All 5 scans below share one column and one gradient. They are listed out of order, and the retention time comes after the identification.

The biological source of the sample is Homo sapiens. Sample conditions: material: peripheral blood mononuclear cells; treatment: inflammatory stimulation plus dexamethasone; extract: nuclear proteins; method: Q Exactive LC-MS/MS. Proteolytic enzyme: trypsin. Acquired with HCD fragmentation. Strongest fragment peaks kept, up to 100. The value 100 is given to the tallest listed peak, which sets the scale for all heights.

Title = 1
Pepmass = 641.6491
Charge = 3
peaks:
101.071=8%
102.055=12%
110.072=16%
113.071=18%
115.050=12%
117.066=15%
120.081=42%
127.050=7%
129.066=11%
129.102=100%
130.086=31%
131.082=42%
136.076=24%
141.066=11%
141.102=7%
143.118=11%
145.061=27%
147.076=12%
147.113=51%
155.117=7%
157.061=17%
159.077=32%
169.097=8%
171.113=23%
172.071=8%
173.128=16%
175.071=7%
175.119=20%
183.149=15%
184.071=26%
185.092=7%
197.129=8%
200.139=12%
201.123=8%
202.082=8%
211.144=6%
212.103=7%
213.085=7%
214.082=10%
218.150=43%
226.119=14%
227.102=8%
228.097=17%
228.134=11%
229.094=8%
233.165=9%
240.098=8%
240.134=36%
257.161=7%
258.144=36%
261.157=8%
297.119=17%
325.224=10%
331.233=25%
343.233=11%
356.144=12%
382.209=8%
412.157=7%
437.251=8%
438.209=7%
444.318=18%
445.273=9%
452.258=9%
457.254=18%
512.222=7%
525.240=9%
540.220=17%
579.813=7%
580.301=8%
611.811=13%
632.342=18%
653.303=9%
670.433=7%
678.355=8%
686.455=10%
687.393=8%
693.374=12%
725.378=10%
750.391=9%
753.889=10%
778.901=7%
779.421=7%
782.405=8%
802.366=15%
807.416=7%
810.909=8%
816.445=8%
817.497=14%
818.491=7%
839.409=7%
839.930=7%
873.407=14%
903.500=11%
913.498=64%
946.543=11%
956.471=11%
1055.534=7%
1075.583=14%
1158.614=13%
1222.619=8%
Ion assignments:
- 129.102: y1-H2O
- 147.113: y1
- 218.150: y2
- 131.082: a2
- 159.077: b2
- 130.086: y1-NH3
- 184.071: internal SGG-H2O
- 331.233: y3
- 444.318: y4
- 228.097: b3-H2O
- 817.497: y7
- 1075.583: y9
- 1158.614: y10-CH4SO
- 611.811: y10^2
- 200.139: y2-H2O
- 693.374: y13-CH4SO^2
- 102.055: imm E
- 228.134: internal GGL
- 946.543: y8
- 141.066: b2-H2O
- 686.455: y6
- 753.889: y14^2
- 725.378: y13^2
- 229.094: internal GGGG
- 202.082: internal SGG
- 1222.619: y10
- 782.405: y15^2
- 810.909: y16^2
- 201.123: y2-NH3
- 172.071: internal GGG
- 579.813: y10-CH4SO^2
Proposed sequence: ASSGGGGGGLM[Oxidation]EEMNKLLAK
Reliability: very high
Competing matches: none in contention
Recorded at 110.9 min

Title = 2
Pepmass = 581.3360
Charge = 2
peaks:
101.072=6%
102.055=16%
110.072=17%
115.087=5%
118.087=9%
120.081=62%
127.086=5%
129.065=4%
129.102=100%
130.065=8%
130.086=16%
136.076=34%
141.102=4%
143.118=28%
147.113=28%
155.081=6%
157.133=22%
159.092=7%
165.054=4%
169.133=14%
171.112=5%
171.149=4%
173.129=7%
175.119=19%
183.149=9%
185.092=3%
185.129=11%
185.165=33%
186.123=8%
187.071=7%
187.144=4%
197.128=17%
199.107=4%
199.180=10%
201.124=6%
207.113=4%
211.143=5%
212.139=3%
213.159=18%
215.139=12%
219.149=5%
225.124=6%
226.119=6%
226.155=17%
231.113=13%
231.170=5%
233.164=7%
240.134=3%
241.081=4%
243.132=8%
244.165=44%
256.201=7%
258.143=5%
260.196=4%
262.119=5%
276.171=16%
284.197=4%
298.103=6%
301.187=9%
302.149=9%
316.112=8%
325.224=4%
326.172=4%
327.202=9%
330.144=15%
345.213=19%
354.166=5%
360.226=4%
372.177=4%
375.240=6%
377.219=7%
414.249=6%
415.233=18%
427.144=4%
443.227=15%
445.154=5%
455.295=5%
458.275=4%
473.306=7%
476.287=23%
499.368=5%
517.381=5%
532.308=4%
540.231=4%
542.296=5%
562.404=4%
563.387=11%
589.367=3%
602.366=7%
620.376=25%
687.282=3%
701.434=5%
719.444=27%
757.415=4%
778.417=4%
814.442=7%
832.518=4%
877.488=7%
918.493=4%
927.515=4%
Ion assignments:
- 129.102: y1-H2O
- 120.081: imm F
- 244.165: y2
- 147.113: y1
- 719.444: y6
- 620.376: y5
- 476.287: internal VFKT
- 345.213: y3
- 415.233: a4
- 226.155: y2-H2O
- 130.086: y1-NH3
- 443.227: b4
- 330.144: b3
- 231.113: a2
- 327.202: y3-H2O
- 302.149: a3
- 377.219: internal FKT
- 473.306: y4
- 602.366: y5-H2O
- 375.240: internal VFK
- 101.072: imm Q
- 701.434: y6-H2O
- 455.295: y4-H2O
- 542.296: b5
- 360.226: y6^2
- 284.197: internal AIV
Proposed sequence: [Gln->pyro-Glu]-QFAIVFKTPK
Reliability: very high
Competing matches: none in contention
Recorded at 143.4 min

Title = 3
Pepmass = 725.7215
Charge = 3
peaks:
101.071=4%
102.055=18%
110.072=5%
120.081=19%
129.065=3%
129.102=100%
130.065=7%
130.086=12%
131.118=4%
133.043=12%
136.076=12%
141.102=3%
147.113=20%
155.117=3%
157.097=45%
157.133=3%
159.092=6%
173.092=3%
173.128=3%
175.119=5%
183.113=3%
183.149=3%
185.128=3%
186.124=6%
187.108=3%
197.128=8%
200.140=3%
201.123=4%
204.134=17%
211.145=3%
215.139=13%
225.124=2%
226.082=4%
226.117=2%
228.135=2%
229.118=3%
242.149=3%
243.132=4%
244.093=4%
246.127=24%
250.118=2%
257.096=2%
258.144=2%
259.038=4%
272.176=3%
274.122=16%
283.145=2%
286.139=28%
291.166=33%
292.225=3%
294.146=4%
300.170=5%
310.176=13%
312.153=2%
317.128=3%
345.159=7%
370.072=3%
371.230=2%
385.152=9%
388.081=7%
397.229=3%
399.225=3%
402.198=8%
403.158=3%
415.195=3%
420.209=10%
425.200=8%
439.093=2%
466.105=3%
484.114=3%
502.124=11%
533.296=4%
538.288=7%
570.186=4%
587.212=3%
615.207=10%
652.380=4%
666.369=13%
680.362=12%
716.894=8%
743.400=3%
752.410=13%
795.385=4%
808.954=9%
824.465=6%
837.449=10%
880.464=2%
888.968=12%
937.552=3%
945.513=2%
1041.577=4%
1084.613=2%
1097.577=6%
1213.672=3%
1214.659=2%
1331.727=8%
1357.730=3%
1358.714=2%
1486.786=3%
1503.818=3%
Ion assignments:
- 129.102: a2
- 157.097: b2
- 291.166: y3
- 286.139: b3
- 246.127: internal IC[Carbamidomethyl]-CO
- 147.113: y1
- 120.081: imm F
- 102.055: imm E
- 204.134: y2
- 274.122: internal IC[Carbamidomethyl]
- 215.139: internal EI-CO
- 752.410: y14^2
- 666.369: y12^2
- 133.043: imm C(cam)
- 130.086: y1-NH3
- 888.968: y16^2
- 680.362: y6
- 420.209: y4
- 808.954: y15^2
- 716.894: y13^2
- 1331.727: y12
- 402.198: y4-H2O
- 345.159: internal C[Carbamidomethyl]IA
- 186.124: y2-H2O
- 652.380: internal PGRLID
- 201.123: internal VE-CO
- 533.296: y5
- 795.385: y7
- 243.132: internal EI
- 185.128: internal IA
- 743.400: y14-H2O^2
- 157.133: internal IA-CO
- 229.118: internal VE
- 399.225: b4
- 1503.818: y14
- 1486.786: y14-NH3
- 187.108: y2-NH3
- 173.092: internal AT
- 225.124: internal EI-H2O
- 880.464: y16-NH3^2
- 258.144: a3
- 371.230: a4
- 945.513: y17^2
Proposed sequence: GVEIC[Carbamidomethyl]IATPGRLIDFLESGK
Reliability: very high
Competing matches: none in contention
Recorded at 221.4 min

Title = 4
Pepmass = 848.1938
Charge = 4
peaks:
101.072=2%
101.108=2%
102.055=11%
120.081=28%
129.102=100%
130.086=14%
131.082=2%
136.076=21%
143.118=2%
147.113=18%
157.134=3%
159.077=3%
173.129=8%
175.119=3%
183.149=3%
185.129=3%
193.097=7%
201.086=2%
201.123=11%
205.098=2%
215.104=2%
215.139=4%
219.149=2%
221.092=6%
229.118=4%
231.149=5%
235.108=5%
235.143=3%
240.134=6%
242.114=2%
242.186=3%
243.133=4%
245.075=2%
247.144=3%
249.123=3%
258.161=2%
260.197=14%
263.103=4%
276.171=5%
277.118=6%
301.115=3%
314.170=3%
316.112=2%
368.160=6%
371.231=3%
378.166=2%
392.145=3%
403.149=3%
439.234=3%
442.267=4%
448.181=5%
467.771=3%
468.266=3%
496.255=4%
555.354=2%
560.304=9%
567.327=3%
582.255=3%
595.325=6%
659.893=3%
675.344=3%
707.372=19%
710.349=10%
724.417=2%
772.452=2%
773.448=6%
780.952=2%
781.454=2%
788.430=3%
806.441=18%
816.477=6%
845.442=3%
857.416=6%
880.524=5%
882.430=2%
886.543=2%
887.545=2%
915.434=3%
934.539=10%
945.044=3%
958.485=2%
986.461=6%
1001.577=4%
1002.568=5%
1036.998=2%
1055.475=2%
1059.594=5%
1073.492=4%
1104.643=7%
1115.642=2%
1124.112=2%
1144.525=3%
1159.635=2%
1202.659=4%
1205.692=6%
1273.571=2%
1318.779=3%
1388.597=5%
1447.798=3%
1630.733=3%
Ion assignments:
- 129.102: y1-H2O
- 120.081: imm F
- 136.076: imm Y
- 707.372: y6
- 806.441: y7
- 147.113: y1
- 260.197: y2
- 130.086: y1-NH3
- 201.123: internal DL-CO
- 102.055: imm E
- 710.349: b6
- 934.539: y8
- 560.304: y5
- 1104.643: y10
- 193.097: internal GY-CO
- 368.160: internal FGY
- 986.461: b8
- 1205.692: y11
- 857.416: b7
- 277.118: internal FE
- 595.325: b5
- 221.092: internal GY
- 816.477: y15^2
- 880.524: y16^2
- 235.108: internal DF-CO
- 1388.597: b12
- 276.171: b2
- 448.181: internal FGNE
- 1001.577: y18^2
- 215.139: internal LT
- 496.255: b4
- 1073.492: b9
- 442.267: internal LEKA
- 229.118: internal DL
- 263.103: internal DF
- 243.133: internal LE
- 1202.659: y22^2
- 567.327: a5
- 1144.525: b10
- 659.893: y12^2
- 242.186: y2-H2O
- 403.149: internal SAED
- 159.077: internal SA
- 301.115: internal GNE
- 249.123: internal FE-CO
- 467.771: y8^2
- 945.044: y17^2
- 1447.798: y13
- 185.129: internal AL
- 915.434: b16^2
- 1318.779: y12
- 247.144: internal VF
- 392.145: internal DFE
- 157.134: internal AL-CO
- 314.170: internal ALE
- 788.430: y7-H2O
- 371.231: y3-H2O
- 1630.733: b14
- 101.108: a1
- 781.454: y14^2 13C
- 772.452: y14-NH3^2
- 245.075: internal ED
- 205.098: internal FG
- 316.112: internal AED
- 378.166: internal YVD
- 1055.475: b9-H2O
- 780.952: y14^2
- 1273.571: b11
- 131.082: internal SA-CO
- 219.149: internal VF-CO
- 215.104: internal VD
- 724.417: y13^2
- 201.086: internal AE
- 258.161: b2-H2O
Proposed sequence: KFGYVDFESAEDLEKALELTGLKVFGNEIK
Reliability: very high
Competing matches: none in contention
Recorded at 228.4 min

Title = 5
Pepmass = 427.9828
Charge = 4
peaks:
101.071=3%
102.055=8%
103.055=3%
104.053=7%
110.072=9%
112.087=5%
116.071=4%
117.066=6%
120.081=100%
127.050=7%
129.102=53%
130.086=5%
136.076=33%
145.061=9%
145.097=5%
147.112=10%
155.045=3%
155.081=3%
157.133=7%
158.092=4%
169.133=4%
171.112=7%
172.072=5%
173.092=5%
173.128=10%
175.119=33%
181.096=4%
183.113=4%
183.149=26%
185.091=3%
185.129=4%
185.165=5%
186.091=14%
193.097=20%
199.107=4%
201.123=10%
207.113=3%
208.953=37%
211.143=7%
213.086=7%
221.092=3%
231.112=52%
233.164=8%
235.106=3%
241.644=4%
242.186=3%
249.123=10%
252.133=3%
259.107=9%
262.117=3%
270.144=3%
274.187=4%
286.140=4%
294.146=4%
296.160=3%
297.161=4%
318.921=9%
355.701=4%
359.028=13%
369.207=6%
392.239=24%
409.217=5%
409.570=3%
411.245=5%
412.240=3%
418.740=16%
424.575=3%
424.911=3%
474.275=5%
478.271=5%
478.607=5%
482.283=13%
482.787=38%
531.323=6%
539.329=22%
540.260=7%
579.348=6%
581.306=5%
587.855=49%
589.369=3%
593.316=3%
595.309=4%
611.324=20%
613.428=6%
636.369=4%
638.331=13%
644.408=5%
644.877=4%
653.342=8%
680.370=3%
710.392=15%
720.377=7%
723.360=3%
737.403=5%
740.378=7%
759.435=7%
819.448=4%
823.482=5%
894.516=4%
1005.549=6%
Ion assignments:
- 120.081: imm F
- 587.855: y10^2
- 482.787: y8^2
- 175.119: y1
- 392.239: y10^3
- 539.329: y9^2
- 418.740: y7^2
- 249.123: a2
- 259.107: b2-H2O
- 102.055: a1
- 720.377: y6-NH3
- 369.207: y6^2
- 579.348: y10-NH3^2
- 737.403: y6
- 478.607: y13^3 13C
- 112.087: imm R-NH3
- 474.275: y8-NH3^2
- 478.271: y13^3
- 819.448: y7-NH3
- 644.877: y11^2
- 636.369: y11-NH3^2
- 158.092: y1-NH3
Proposed sequence: EFSGNPIKVSFATRR
Reliability: very high
Competing matches: none in contention
Recorded at 53.6 min